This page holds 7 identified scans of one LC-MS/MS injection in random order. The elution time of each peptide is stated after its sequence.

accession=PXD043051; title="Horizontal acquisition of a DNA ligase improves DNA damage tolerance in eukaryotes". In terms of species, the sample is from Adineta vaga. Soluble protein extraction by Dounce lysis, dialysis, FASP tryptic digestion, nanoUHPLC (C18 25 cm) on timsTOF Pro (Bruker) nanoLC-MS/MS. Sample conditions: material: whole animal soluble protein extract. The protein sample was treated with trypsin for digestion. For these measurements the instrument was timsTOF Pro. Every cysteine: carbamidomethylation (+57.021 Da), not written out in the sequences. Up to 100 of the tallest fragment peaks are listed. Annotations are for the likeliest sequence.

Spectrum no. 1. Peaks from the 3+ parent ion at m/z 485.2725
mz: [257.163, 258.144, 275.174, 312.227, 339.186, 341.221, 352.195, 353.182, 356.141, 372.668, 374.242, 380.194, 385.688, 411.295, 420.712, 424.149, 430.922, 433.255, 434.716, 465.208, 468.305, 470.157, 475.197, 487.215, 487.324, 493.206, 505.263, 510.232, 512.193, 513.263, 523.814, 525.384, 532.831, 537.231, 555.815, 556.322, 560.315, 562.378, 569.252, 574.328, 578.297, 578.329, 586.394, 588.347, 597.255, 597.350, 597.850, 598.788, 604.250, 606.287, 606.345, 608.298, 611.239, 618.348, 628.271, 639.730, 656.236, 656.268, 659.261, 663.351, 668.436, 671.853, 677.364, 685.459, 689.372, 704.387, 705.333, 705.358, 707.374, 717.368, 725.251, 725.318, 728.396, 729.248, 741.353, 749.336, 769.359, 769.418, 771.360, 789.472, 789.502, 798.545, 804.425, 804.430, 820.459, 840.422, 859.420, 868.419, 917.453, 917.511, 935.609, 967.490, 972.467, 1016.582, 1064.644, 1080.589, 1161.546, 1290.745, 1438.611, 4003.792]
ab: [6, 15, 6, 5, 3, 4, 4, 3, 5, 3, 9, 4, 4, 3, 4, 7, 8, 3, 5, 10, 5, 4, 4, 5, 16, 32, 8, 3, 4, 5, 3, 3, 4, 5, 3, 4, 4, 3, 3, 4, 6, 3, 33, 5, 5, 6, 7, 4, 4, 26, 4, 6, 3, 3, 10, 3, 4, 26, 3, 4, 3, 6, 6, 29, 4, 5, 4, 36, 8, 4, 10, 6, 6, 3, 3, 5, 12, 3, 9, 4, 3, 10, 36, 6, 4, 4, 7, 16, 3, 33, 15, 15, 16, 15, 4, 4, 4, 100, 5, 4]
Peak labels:
y2-18 257.163
y2-17 258.144
y2 275.174
internal LVV 312.227
internal IVQ 341.221
y3 374.242
internal EHL 380.194
internal VVIV 411.295
y11^3 430.922
b7^2 434.716
y8^2 468.305
y4 487.324
internal PEEH 493.206
y9-18^2 523.814
y9^2 532.831
y5 586.394
y10-18^2 588.347
y10^2 597.350
y10^2 13C 597.850
internal PEEHL 606.287
a5 628.271
b5 656.268
y6-17 668.436
y6 685.459
internal PEEHLV 705.358
b6 769.359
y7 798.545
a7 840.422
b7 868.419
y8 935.609
b8 967.490
y9 1064.644
b9 1080.589
y11 1290.745
Hits: {"YPEEHLVVIVQK": "99%"}
Elution time: 43.5 minutes

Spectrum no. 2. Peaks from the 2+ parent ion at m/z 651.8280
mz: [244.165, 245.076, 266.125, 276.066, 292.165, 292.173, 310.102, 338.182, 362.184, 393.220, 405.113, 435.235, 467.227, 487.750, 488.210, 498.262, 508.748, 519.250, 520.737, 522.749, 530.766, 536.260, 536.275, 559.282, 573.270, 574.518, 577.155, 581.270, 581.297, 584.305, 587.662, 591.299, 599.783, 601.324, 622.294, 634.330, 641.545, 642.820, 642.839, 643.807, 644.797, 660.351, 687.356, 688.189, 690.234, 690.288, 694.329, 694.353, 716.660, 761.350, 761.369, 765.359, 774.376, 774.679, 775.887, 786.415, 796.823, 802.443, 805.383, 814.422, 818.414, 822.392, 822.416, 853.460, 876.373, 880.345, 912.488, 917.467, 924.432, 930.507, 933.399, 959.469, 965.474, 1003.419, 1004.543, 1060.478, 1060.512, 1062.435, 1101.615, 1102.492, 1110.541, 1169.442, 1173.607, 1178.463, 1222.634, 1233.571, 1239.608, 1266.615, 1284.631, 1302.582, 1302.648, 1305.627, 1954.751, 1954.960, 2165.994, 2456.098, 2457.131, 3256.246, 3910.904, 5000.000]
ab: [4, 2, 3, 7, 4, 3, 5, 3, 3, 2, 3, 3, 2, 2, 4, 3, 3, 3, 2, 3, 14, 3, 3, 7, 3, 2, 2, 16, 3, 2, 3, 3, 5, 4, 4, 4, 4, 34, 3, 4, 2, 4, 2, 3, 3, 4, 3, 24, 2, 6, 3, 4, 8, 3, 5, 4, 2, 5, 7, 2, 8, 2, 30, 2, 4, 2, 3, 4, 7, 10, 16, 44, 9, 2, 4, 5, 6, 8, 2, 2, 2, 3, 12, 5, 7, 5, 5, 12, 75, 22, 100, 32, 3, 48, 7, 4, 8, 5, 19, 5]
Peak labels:
y2 338.182
y3 467.227
y8^2 530.766
y4 581.270
b5-18 591.299
parent-18^2 642.820
y5 694.353
y6-17 805.383
b7-18 818.414
y6 822.416
y7 959.469
b8 965.474
y8 1060.512
b9-18 1110.541
y9 1173.607
parent 1302.648
Hits: {"ELTHQLNEYR": "99%"}
Elution time: 22.5 minutes

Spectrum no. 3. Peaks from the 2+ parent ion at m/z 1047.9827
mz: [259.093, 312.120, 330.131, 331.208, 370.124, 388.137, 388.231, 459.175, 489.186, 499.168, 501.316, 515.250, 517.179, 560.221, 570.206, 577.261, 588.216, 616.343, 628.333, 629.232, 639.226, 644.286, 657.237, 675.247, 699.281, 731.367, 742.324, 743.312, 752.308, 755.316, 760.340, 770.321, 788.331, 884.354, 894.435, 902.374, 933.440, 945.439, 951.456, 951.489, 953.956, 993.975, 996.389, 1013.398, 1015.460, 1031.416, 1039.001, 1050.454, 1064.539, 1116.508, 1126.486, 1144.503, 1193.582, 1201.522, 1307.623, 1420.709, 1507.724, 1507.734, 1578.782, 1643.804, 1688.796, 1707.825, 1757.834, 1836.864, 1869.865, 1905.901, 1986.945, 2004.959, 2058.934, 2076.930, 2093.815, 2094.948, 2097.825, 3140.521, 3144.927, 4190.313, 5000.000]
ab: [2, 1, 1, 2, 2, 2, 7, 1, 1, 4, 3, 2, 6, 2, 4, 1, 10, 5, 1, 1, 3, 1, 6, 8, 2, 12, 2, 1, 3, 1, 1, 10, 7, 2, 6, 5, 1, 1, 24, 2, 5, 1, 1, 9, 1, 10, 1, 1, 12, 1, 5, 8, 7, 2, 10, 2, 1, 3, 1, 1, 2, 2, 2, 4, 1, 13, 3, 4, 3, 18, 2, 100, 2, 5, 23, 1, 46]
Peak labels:
b2 259.093
internal EEA-18 312.120
internal EEA 330.131
y3 331.208
b3-18 370.124
b3 388.137
y4 388.231
internal EEEA 459.175
a4 489.186
b4-18 499.168
y5 501.316
b4 517.179
a5 560.221
b5-18 570.206
b5 588.216
y6 616.343
b6-18 657.237
b6 675.247
y7 731.367
a7 760.340
b7-18 770.321
b7 788.331
y8 894.435
b8 902.374
y9-18 933.440
y9 951.456
b9-18 1013.398
b9 1031.416
y10 1064.539
a10 1116.508
b10-18 1126.486
b10 1144.503
y11 1193.582
b11 1201.522
y12 1307.623
y13 1420.709
y14 1507.734
y15 1578.782
y16 1707.825
y17 1836.864
parent 2094.948
Hits: {"EEEEASLNEIGYDDIGGVR": "99%"}
Elution time: 64.2 minutes

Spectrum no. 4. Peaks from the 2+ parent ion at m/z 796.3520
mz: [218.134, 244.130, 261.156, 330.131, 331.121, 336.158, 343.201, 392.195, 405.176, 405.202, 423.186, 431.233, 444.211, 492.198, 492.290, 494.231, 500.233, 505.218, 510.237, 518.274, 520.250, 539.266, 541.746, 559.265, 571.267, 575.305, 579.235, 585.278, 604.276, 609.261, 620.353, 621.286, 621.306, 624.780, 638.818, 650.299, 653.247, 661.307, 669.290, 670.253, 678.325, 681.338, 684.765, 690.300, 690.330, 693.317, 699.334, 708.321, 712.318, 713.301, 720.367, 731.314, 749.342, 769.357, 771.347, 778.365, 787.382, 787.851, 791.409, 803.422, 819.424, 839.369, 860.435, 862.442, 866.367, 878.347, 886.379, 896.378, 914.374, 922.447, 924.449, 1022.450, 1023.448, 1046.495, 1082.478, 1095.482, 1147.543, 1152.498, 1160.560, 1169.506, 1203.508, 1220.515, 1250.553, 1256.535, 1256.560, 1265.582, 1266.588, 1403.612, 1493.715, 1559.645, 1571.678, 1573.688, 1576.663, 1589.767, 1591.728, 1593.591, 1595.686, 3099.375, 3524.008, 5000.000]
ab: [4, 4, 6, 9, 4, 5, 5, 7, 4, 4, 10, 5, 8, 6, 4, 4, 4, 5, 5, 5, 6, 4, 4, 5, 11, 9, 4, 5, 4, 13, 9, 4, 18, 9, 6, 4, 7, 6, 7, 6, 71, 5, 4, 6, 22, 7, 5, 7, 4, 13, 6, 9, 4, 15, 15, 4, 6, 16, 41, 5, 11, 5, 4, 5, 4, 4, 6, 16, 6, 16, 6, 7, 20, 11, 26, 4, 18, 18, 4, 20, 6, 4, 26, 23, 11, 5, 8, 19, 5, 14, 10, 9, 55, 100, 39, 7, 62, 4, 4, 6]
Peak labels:
y2-17 244.130
y2 261.156
b3 336.158
y3 392.195
b4-18 405.176
b4 423.186
internal SCML 492.198
y4 520.250
y9^2 541.746
y5-17 604.276
y5 621.306
y6-17 661.307
b6 670.253
y6 678.325
y7 791.409
a8 886.379
b8-18 896.378
b8 914.374
y8 922.447
y9 1082.478
y10-17 1152.498
y10 1169.506
y11 1256.535
y12 1403.612
Hits: {"STFSSCMLGTQMNK": "99%"}
Elution time: 43.2 minutes

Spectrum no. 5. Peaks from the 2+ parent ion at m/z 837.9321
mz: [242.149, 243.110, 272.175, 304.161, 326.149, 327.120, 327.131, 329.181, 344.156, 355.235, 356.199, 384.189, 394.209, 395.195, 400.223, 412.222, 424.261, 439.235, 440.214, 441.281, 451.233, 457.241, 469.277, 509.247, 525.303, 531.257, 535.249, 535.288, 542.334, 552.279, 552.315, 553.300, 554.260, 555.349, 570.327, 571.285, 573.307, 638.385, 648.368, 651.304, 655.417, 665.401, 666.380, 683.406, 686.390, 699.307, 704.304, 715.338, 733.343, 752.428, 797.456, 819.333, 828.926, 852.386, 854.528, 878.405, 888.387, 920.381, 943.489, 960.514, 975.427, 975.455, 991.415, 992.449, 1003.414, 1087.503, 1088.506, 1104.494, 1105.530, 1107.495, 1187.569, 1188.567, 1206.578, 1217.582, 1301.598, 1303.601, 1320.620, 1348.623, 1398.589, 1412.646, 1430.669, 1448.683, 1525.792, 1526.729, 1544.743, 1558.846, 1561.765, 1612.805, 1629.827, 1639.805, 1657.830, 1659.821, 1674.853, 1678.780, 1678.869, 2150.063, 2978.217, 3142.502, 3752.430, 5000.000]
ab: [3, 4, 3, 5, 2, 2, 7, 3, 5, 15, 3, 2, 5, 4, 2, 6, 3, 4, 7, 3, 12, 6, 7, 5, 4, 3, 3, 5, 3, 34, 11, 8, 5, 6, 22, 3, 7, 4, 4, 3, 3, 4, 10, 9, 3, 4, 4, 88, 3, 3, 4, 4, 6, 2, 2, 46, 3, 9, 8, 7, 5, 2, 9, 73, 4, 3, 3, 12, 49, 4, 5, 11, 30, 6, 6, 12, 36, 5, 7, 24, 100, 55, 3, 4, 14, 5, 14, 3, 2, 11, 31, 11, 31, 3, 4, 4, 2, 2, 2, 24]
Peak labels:
internal LQ 242.149
internal QN 243.110
y2 304.161
internal NTL 329.181
internal QNT 344.156
b3 355.235
a4 441.281
y3 451.233
internal LQNT 457.241
b4 469.277
y4-17 535.249
a5 542.334
y4 552.279
b5-18 552.315
b5-17 553.300
internal LNYY 554.260
b5 570.327
a6 655.417
b6-18 665.401
b6-17 666.380
b6 683.406
y5 715.338
b7 797.456
parent-18^2 828.926
y6 878.405
b8-17 943.489
b8 960.514
y7-17 975.427
y7 992.449
y8-17 1088.506
y8 1105.530
y9-18 1188.567
y9 1206.578
y10-17 1303.601
y10 1320.620
y11-18 1430.669
y11 1448.683
y12-17 1544.743
y12 1561.765
parent 1674.853
Hits: {"LLQNTLNYYTFER": "99%"}
Elution time: 63.8 minutes

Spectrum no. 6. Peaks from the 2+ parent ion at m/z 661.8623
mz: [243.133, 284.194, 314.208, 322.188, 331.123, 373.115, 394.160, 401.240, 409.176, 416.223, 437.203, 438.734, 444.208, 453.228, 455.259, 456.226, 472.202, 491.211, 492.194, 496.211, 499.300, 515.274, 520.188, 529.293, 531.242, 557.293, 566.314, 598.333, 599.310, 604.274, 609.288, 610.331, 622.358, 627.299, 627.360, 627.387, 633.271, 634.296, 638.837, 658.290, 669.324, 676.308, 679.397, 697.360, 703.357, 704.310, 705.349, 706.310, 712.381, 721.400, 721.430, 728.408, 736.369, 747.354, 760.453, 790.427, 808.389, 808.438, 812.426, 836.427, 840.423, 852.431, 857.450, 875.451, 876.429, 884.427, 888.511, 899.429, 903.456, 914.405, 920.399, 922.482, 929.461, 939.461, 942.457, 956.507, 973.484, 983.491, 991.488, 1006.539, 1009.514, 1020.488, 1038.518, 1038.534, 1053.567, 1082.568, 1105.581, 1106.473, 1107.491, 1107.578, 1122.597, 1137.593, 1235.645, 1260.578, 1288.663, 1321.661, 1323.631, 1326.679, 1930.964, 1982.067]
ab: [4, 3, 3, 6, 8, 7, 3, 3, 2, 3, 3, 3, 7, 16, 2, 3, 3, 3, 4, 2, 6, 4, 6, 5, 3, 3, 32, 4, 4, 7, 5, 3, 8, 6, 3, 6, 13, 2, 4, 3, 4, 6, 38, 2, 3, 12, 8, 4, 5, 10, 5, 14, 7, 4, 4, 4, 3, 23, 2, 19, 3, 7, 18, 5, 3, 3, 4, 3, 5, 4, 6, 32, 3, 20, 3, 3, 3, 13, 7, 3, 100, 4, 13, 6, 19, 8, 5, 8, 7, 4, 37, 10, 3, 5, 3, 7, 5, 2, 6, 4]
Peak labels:
b3 314.208
y2 322.188
internal SNE 331.123
b4 401.240
internal ISNE 444.208
y3 453.228
y4 566.314
b6-17 627.299
y5 679.397
y6-18 790.427
y6 808.438
y7 922.482
y8 1009.514
y9-17 1105.581
y9 1122.597
Hits: {"SLISNEILMFR": "99%"}
Likely interfering peptide: LEVFDFNLATR, charge 2, m/z 662.85; its peaks: b2 243.133, y6 721.400, y7 836.427, y8 983.491, y9 1082.568
Elution time: 77.8 minutes

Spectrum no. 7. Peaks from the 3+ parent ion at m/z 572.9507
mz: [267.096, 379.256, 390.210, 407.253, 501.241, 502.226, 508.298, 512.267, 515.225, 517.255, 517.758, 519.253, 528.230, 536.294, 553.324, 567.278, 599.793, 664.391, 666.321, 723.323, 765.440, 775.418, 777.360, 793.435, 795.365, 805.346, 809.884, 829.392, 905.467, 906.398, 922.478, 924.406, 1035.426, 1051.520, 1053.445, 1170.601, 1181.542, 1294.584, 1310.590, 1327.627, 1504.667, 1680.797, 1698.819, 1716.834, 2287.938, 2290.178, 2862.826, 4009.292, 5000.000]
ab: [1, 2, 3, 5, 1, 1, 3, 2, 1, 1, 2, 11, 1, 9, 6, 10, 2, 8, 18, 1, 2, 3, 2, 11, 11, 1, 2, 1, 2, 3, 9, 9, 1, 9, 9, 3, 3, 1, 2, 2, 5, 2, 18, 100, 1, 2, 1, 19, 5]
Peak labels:
a3 379.256
y3 390.210
b3 407.253
y4-18 501.241
y4-17 502.226
a4 508.298
b8-18^2 517.255
y4 519.253
b4 536.294
parent-17^3 567.278
b9^2 599.793
b5 664.391
y5 666.321
a6 765.440
b6-18 775.418
y6-18 777.360
b6 793.435
y6 795.365
y7-18 906.398
b7 922.478
y7 924.406
b8 1051.520
y8 1053.445
y9 1181.542
y10 1310.590
b10 1327.627
parent 1716.834
Hits: {"RIHEKEEEFENTR": "99%"}
Elution time: 11.0 minutes